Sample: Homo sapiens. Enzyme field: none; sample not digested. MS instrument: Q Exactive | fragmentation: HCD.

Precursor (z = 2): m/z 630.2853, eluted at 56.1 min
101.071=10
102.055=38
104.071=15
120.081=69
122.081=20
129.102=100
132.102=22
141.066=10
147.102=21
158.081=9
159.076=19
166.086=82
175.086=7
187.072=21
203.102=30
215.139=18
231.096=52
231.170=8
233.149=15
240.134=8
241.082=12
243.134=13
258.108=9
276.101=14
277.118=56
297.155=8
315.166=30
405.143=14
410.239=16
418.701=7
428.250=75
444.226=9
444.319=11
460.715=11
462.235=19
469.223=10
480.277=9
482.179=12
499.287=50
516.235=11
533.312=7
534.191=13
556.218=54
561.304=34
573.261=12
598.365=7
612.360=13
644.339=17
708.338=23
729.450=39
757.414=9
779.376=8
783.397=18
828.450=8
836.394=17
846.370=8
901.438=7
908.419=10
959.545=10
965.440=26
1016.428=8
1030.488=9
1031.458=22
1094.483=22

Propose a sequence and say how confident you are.
GEKFVM[Oxidation]QEEF (confidence 0.99)

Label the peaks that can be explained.
166.09	y1 +F
187.07	b2 +GE
315.17	b3 +K
462.24	b4 +F
561.30	b5 +V
708.34	b6 +M[Oxidation]
836.39	b7 +Q
418.70	b7 2+
965.44	b8 +E
1094.48	b9 +E
277.12	y2-H2O
297.16	b3-H2O
444.23	b4-H2O
644.34	b6-CH4SO
901.44	b8-CH4SO
1030.49	b9-CH4SO
159.08	a2
533.31	a5
405.14	M[Oxidation]QE internal
101.07	immonium Q
102.06	immonium E
120.08	immonium F

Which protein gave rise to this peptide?
Protein disulfide-isomerase A3 (PDIA3, P30101), residues 333 to 342.

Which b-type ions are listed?
b2, b3, b4, b5, b6, b7, b8 and b9.